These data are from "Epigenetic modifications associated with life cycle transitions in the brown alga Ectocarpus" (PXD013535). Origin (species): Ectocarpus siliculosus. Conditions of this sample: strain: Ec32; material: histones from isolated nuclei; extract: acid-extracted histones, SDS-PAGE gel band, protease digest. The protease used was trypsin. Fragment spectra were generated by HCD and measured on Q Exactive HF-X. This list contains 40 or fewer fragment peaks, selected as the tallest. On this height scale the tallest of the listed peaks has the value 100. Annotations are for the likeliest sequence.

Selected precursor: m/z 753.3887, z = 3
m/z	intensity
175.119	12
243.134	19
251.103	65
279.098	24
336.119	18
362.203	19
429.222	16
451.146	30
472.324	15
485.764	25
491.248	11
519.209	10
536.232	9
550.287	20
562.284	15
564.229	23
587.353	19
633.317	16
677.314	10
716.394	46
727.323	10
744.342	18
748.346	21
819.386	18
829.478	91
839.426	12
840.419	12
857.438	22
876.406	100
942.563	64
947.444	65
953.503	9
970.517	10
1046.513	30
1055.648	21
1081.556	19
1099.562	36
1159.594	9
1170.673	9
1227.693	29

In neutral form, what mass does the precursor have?
Applying (m/z − 1.00728) × 3 yields 2257.144 Da.

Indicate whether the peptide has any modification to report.
Yes, it is modified: deamidation on Q19.

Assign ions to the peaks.
y4: 362.20
y5: 491.25
y6: 562.28
y7: 633.32
y8: 748.35
y9: 819.39
y10: 876.41
y11: 947.44
y12: 1046.51
y13: 1159.59
b8: 857.44
b9: 970.52
b10: 1099.56
b7-NH3: 727.32
b8-H2O: 839.43
b9-NH3: 953.50
b10-H2O: 1081.56
EL internal: 243.13

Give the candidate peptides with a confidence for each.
{"QASVTQELLEIVAGADAAQ(deam)SGAK": 0.99}

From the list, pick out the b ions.
b8, b9 and b10.